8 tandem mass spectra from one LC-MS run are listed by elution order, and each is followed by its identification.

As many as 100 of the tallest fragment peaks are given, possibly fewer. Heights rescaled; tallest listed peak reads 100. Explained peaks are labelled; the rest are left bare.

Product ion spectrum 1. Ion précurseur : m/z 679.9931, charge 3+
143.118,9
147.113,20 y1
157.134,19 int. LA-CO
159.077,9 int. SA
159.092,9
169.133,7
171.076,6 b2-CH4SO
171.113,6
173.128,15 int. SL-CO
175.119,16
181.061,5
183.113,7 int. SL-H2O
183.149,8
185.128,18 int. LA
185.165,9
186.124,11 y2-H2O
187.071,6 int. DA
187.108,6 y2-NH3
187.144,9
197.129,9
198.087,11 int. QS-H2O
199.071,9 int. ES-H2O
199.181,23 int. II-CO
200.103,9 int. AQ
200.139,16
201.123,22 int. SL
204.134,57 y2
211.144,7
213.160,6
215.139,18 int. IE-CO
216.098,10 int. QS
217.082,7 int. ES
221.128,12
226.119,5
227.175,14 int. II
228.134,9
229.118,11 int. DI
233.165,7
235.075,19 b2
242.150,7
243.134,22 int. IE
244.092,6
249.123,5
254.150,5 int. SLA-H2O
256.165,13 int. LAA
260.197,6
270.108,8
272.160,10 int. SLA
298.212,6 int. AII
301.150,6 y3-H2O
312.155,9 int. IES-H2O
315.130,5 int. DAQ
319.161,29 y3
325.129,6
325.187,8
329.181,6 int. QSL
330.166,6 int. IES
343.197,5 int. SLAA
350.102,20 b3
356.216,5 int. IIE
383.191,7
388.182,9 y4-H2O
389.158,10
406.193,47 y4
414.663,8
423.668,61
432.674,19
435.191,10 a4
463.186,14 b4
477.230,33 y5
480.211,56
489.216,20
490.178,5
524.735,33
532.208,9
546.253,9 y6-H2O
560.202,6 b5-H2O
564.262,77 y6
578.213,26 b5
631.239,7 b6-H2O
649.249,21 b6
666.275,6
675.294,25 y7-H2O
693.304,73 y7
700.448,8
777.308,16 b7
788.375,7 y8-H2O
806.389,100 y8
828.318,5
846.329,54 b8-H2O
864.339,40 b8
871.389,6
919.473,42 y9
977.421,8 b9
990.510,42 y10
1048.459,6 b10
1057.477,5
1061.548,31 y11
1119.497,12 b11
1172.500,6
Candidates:
- M(ox)SDIDAQSLAAIIESASDGK (very high, 99%)
Modifications: oxidation on M1; Observed mass: 2036.957 Da

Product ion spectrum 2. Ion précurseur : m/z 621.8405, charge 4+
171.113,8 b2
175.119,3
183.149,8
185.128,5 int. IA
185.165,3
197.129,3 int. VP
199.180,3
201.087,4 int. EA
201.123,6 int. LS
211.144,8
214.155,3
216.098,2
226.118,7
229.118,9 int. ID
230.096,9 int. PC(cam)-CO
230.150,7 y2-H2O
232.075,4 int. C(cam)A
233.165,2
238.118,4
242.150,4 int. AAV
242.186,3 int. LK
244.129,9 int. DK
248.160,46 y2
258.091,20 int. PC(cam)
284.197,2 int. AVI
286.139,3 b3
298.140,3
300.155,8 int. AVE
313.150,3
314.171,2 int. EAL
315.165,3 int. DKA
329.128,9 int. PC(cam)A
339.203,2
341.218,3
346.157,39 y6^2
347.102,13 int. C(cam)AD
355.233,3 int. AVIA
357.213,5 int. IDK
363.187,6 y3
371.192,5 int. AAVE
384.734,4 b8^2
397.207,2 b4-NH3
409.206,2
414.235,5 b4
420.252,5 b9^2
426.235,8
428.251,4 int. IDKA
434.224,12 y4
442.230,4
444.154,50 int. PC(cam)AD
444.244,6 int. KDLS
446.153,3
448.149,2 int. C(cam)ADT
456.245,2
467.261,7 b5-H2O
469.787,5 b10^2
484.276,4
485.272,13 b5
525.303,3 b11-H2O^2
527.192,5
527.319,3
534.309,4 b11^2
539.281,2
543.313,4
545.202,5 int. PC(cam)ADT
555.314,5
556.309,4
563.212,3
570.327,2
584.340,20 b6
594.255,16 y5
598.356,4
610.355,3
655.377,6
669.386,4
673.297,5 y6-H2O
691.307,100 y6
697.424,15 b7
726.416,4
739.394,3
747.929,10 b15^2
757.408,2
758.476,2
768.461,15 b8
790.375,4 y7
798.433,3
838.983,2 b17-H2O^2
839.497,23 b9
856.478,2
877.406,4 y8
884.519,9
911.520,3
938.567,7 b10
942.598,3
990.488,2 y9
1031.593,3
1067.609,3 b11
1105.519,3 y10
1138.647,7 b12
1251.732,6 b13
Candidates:
- GIDKAVIAAVEALKDLSVPC(cam)ADTK (very high, 99%)
Modifications: carbamidomethylation on C20; Observed mass: 2483.333 Da

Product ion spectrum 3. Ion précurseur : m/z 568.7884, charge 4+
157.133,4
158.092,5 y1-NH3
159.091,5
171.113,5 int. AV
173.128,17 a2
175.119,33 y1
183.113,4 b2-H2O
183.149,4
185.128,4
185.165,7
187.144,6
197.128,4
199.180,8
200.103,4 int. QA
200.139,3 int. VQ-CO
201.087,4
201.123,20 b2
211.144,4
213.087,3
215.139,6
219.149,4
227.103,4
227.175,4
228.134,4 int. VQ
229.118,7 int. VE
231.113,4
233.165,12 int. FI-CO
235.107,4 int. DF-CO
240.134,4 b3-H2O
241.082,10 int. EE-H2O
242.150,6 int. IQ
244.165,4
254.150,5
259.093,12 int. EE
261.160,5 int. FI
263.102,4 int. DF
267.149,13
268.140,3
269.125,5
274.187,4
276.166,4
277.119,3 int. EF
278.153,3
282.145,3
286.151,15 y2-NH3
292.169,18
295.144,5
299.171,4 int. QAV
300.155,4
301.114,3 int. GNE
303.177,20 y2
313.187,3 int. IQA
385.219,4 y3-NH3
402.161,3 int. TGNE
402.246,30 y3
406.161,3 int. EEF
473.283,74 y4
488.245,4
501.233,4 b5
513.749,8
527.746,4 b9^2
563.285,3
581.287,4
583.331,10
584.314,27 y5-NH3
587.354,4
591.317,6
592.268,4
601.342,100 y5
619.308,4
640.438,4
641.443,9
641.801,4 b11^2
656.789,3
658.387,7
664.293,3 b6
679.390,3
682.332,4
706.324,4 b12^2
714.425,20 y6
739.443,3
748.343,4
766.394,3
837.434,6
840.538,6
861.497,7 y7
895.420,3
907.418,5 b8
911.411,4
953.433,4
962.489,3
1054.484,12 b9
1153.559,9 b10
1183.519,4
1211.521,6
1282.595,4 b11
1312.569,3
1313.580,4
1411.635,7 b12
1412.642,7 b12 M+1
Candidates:
- VTGNEYKDFVEEFIQAVQR (very high, 99%)
Modifications: none; Observed mass: 2271.124 Da

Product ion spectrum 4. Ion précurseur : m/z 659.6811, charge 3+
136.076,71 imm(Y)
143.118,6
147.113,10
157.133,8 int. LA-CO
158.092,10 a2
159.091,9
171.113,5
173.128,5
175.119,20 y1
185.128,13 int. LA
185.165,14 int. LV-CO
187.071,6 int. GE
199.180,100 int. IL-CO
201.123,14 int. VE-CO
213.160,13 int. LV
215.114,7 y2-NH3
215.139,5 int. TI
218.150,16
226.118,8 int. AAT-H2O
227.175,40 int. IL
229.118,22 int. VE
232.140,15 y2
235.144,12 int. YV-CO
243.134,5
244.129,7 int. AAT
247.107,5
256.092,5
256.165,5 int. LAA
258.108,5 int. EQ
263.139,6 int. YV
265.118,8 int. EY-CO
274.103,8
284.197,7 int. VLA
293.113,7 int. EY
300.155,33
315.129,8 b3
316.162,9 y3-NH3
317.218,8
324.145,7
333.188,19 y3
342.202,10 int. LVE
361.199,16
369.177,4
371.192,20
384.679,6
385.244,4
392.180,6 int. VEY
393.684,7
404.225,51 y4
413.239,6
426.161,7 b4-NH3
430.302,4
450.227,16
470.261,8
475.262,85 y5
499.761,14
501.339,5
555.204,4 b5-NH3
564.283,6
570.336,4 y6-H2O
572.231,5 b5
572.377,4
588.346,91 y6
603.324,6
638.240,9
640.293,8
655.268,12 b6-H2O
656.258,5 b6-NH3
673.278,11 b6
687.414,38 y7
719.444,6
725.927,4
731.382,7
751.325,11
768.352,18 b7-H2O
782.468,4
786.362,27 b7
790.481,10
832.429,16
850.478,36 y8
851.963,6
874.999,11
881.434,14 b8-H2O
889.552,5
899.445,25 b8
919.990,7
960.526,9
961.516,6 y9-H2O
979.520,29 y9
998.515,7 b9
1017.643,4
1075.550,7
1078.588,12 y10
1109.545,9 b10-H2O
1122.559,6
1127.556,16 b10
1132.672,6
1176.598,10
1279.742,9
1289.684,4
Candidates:
- QGEQETILVEYVLAATGR (very high, 99%)
Modifications: none; Observed mass: 1976.021 Da

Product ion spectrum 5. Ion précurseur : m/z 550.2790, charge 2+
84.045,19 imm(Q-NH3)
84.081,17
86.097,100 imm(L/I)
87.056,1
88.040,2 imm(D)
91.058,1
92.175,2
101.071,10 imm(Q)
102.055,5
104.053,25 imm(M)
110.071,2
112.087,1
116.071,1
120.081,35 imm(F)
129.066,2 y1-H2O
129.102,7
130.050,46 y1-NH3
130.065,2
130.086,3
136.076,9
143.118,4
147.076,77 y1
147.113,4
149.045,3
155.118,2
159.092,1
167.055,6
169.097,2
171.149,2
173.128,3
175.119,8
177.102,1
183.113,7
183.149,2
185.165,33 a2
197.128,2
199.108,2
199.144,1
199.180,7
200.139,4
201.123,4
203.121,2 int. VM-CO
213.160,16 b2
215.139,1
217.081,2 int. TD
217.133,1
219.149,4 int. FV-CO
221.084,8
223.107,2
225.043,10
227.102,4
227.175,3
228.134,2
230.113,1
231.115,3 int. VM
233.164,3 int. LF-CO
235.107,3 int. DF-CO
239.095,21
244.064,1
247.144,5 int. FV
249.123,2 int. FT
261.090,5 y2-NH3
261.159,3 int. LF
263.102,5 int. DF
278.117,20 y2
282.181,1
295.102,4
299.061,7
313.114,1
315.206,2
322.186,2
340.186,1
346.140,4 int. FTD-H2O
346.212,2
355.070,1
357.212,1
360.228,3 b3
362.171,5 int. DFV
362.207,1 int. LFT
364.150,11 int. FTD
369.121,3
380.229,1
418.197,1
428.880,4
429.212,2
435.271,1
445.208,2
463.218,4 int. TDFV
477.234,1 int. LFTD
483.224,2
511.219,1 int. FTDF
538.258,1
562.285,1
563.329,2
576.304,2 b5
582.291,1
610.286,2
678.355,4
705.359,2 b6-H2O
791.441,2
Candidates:
- VLFTDFVMQ (very high, 98%)
Modifications: none; Observed mass: 1098.543 Da

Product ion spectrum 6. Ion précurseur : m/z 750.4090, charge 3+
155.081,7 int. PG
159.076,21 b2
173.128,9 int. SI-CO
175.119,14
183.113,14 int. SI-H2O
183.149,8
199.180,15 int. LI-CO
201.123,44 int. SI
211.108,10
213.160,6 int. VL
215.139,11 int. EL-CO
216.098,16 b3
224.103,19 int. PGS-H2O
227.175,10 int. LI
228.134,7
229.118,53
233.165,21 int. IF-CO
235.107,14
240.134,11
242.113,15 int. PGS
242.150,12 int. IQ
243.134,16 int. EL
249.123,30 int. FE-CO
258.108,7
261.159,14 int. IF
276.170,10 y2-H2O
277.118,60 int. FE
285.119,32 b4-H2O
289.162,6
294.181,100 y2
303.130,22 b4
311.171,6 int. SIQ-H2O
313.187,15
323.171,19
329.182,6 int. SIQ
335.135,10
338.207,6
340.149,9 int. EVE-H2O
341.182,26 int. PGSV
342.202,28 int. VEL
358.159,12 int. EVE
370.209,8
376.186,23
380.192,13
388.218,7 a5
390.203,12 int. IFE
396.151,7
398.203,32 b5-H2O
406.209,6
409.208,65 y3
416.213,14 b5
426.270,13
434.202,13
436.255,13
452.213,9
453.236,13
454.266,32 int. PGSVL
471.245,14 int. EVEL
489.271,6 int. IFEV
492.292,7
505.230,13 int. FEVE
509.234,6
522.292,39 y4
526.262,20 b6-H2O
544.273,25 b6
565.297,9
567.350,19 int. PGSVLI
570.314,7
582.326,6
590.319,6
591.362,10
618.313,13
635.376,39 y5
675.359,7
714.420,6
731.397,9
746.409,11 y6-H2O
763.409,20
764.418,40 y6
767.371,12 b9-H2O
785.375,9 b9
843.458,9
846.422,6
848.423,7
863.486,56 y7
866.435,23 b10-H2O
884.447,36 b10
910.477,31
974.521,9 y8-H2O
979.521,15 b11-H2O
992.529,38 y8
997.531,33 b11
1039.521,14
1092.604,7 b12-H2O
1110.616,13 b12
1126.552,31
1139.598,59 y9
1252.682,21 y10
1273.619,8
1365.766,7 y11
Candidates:
- SAGSIQPGSVLIFEVELLDFK (very high, 99%)
Modifications: none; Observed mass: 2248.205 Da
Probably co-isolated: DLFSEFGDVFAVR, charge 2, m/z 751.37; its peaks: 175.12 [y1]; 229.12 [b2]; 376.19 [b3]; 492.29 [y4]; 591.36 [y5]; 763.41 [y7]; 910.48 [y8]; 1039.52 [y9]; 1126.55 [y10]; 1273.62 [y11]

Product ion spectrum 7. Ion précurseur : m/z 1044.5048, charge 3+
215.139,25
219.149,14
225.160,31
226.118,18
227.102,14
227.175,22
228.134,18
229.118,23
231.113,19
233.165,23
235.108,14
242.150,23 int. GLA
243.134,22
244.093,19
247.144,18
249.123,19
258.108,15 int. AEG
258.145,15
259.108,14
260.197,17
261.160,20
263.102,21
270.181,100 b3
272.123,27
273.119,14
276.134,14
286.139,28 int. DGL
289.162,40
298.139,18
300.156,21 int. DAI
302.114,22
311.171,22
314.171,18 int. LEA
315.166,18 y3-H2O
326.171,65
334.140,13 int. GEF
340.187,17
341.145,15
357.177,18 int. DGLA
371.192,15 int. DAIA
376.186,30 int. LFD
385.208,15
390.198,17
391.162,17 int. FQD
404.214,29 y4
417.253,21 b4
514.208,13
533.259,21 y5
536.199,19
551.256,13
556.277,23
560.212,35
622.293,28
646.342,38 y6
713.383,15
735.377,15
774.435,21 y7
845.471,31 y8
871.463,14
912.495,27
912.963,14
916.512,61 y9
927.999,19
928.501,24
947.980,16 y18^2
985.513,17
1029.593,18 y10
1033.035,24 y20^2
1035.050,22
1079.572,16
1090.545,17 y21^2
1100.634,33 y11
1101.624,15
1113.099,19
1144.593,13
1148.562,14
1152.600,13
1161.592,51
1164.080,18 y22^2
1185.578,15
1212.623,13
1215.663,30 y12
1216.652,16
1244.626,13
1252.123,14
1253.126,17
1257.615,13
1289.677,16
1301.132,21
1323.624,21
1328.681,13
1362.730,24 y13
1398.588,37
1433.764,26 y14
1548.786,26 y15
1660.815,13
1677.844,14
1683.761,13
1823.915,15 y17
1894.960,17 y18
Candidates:
- GVLFDSGEFDGLAFQDAFDAIAAKLEAEGK (high, 90%)
Modifications: none; Observed mass: 3130.493 Da

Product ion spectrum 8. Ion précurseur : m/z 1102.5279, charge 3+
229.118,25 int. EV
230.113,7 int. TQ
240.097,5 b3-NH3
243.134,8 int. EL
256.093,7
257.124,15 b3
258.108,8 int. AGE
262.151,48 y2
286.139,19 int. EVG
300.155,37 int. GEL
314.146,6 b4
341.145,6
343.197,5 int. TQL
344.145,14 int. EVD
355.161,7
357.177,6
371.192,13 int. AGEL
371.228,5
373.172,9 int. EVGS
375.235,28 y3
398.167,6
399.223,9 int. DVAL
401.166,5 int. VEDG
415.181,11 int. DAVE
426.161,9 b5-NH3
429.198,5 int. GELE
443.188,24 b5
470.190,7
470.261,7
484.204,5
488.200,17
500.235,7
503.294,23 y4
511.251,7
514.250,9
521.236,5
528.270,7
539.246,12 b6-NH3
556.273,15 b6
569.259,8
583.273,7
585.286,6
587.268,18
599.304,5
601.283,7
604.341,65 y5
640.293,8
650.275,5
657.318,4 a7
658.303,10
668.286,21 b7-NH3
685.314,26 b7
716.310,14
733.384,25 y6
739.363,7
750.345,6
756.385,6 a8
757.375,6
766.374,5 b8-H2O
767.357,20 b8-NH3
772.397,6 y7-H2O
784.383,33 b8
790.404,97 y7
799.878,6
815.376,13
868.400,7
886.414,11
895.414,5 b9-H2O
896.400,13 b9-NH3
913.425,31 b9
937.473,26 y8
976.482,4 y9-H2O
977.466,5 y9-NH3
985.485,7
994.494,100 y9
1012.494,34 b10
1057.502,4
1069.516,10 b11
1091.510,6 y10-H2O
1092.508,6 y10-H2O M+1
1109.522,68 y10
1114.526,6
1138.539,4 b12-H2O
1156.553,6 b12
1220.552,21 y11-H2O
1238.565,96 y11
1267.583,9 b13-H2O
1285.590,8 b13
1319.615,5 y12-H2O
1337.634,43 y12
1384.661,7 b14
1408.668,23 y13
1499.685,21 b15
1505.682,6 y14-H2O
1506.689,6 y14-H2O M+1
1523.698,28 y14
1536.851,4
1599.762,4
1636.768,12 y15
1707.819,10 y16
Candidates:
- NAAGELEVEVGSEVDVALDAVEDGFGETQLSR (very high, 99%)
Modifications: none; Observed mass: 3304.562 Da

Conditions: Biological source: Aliivibrio salmonicida LFI1238. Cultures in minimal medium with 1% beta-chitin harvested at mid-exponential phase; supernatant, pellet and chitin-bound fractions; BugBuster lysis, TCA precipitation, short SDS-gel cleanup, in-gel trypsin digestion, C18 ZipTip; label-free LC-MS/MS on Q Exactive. Recorded for this sample: strain: LFI1238; medium: minimal medium with 1% beta-chitin as sole carbon source; time: mid-exponential phase. The enzyme used for digestion was trypsin. The peptide ions were fragmented by HCD; the mass spectrometer was Q Exactive.